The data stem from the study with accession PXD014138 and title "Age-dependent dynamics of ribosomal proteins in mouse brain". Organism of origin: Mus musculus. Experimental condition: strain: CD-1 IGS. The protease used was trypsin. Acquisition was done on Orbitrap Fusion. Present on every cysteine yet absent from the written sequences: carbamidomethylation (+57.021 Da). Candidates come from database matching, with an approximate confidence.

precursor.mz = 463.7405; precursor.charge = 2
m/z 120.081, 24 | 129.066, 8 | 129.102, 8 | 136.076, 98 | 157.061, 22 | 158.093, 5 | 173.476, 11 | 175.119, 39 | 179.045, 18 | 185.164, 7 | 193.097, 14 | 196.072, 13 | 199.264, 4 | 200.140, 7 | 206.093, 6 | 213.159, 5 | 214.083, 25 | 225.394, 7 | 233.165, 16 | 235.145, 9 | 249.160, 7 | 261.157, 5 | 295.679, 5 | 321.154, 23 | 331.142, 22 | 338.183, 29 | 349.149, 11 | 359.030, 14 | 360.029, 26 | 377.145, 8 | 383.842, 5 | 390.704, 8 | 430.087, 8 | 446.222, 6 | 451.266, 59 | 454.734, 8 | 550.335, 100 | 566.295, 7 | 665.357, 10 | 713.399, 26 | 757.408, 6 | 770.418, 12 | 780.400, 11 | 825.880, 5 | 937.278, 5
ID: (+27.99)-QGYVIYR (highly likely, 90%)
Mods: formylation on the N-terminus
Calculated monoisotopic mass: 925.4658 Da
Bonds covered: 6 of 6
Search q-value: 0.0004
Source protein: Large ribosomal subunit protein eL15 (Rpl15, Q9CZM2)
Location: 57-63
Order taken from the database: none
Peaks accounted for:
  129.066 a1
  136.076 immonium Y
  157.061 b1
  158.093 y1-NH3
  175.119 y1
  185.164 internal-VI-CO
  196.072 b2-H2O
  213.159 internal-VI
  214.083 b2
  321.154 y2-NH3
  338.183 y2
  349.149 a3
  377.145 b3
  451.266 y3
  454.734 prec-H2O^2
  550.335 y4
  713.399 y5
  770.418 y6